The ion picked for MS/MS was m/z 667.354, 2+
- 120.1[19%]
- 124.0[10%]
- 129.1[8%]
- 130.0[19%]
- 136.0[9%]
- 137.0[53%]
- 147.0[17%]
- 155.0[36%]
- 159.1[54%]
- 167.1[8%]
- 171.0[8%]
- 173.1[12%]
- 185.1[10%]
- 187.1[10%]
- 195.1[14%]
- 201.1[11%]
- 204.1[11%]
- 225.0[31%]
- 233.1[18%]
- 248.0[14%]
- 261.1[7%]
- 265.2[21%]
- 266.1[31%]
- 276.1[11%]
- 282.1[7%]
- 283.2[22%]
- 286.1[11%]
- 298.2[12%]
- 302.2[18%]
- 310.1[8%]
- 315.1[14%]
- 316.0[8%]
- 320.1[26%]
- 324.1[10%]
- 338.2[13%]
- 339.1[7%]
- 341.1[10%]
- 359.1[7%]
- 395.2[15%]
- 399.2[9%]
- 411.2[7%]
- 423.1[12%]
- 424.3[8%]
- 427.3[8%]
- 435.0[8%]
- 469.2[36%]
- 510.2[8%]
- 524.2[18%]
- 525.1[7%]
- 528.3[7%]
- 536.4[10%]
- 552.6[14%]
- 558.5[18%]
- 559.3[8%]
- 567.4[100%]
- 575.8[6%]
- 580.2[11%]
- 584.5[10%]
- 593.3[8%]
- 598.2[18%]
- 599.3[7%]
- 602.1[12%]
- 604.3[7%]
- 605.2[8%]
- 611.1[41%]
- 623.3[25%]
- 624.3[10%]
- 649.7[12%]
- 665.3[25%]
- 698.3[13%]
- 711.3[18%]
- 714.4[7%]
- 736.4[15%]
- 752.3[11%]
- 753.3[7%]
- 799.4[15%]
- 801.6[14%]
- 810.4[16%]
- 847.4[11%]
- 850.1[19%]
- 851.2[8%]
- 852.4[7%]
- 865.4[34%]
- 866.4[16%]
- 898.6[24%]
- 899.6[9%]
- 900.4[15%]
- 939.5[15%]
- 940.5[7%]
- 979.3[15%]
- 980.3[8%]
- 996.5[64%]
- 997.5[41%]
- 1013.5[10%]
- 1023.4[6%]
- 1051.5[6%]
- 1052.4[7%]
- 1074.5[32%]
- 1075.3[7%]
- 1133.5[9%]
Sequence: ISHGEVLEWQK[Label:13C(6)15N(2)] 99%
Chemical formula: C54[13C]6H92N14[15N]2O18
Explained intensity: 53%
Bonds covered: 10 of 10
Organism: Homo sapiens
What each peak is:
137.0 y1-H2O+
155.0 y1+
159.1 W immonium
173.1 a2+
201.1 b2+
265.2 y2-H2O+
266.1 y2-NH3+
283.2 y2+
310.1 a3+
320.1 b3-H2O+
338.2 b3+
395.2 b4+
469.2 y3+
524.2 b5+
525.1 b5+ isotope
567.4 y9++
580.2 y4-H2O+
598.2 y4+
599.3 y4+ isotope
605.2 b6-H2O+
611.1 y10++
623.3 b6+
624.3 b6+ isotope
711.3 y5+
736.4 b7+
810.4 y6+
847.4 b8-H2O+
865.4 b8+
866.4 b8+ isotope
939.5 y7+
940.5 y7+ isotope
996.5 y8+
997.5 y8+ isotope
1023.4 a9+
1051.5 b9+
1133.5 y9+

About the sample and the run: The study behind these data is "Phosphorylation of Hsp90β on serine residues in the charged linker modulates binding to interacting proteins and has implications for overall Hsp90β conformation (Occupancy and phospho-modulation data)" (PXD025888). Sample organism: Homo sapiens. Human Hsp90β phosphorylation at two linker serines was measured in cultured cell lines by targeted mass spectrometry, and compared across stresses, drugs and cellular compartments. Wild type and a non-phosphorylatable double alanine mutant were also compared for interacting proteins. MS used: Orbitrap Fusion. Fragment m/z values are accurate only to about 0.5.